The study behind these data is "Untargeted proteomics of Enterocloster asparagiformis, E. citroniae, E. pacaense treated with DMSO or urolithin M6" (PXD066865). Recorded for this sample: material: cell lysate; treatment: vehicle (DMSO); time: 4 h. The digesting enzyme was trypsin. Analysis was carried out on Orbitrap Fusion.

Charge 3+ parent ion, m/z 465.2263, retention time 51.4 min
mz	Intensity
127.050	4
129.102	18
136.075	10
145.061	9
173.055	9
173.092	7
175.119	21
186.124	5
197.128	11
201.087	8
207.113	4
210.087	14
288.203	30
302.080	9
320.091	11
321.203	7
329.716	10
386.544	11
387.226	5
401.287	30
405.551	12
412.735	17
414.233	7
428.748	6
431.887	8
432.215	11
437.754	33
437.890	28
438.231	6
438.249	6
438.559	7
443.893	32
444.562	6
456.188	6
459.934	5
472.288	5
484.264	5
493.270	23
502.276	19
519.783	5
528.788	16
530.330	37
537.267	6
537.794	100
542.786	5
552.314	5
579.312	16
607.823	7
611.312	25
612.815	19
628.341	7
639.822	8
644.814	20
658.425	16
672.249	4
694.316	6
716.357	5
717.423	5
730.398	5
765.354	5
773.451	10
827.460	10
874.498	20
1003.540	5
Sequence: DGM(+15.99)AETDKEILR
Confidence: confident
PTMs: oxidation on M3
Molecular formula: C56H96N16O23S
Calculated mass: 1392.6555 Da
Bond coverage: 11 of 11
Source protein: UPF0597 protein ABID13_002835 (ABID13_002835, A0A3E2VS49)
Position in protein: 417-428
Measured neutral mass: 1392.657 Da
Fragment annotation:
y9++	537.794
y4	530.330
y7++	437.754
precursor-CH4SO+++	443.893
y2	288.203
y3	401.287
y10++	611.312
y8-H2O++	493.270
y1	175.119
y7	874.498
y8++	502.276
y9-H2O++	528.788
y5	658.425
y10-CH4SO++	579.312
b3	320.091
y5++	329.716
y6	773.451
a2	145.061
b2	173.055
b3-H2O	302.080
internal AE	201.087
y11++	639.822
internal AE-CO	173.092
y11-CH4SO++	607.823
y5-NH3++	321.203
y7-H2O++	428.748
y6++	387.226
y8	1003.540
b7-CH4SO	672.249